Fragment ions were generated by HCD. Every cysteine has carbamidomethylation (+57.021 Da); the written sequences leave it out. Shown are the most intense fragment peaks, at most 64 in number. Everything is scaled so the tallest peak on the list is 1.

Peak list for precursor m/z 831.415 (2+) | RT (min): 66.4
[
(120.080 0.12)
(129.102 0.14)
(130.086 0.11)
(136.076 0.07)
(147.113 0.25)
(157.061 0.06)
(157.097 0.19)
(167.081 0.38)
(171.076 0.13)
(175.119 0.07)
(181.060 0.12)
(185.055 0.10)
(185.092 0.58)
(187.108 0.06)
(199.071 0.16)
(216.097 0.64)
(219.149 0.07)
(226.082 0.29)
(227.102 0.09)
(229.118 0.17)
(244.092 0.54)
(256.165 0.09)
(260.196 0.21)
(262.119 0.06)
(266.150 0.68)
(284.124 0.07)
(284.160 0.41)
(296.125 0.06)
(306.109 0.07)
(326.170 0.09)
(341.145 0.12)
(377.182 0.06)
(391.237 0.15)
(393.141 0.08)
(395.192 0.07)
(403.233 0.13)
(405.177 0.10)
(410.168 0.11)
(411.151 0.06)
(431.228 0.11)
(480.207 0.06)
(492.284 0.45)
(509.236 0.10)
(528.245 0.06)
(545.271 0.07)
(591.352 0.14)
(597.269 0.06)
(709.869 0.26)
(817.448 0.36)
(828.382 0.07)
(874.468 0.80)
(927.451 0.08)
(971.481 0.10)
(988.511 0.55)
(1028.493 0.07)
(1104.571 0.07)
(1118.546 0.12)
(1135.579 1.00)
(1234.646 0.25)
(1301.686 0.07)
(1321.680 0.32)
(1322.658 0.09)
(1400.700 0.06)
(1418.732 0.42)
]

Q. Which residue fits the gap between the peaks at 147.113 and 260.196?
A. For a gap of 113.083, the match is leucine or isoleucine (L/I), with residue mass 113.084.

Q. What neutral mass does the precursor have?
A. Evaluating 2 × (m/z − 1.00728) gives 1660.815 Da.

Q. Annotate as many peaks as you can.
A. y1 = 147.113; y2 = 260.196; y3 = 391.237; y4 = 492.284; y5 = 591.352; y7 = 817.448; y8 = 874.468; y9 = 988.511; y10 = 1135.579; y11 = 1234.646; y12 = 1321.680; y13 = 1418.732; y13^2+ = 709.869; b2 = 244.092; b3 = 341.145; y1-18 = 129.102; y1-17 = 130.086; y9-17 = 971.481; y10-17 = 1118.546; b2-18 = 226.082; b4-18 = 410.168; b4-17 = 411.151; b5-18 = 509.236; a2 = 216.097; int PS-28 = 157.097; int PS-18 = 167.081; int PS = 185.092; int SV = 187.108; int EP = 227.102; int EV = 229.118; int FN = 262.119; int PSV-18 = 266.150; int GPE = 284.124; int PSV = 284.160; int PEV = 326.170; int PSVF = 431.228; int PSVFN = 545.271; imm. F = 120.080

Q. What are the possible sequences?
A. NEPSVFNGPEVTMLK (confidence 99%)

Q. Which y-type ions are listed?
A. y1, y2, y3, y4, y5, y7, y8, y9, y10, y11, y12 and y13.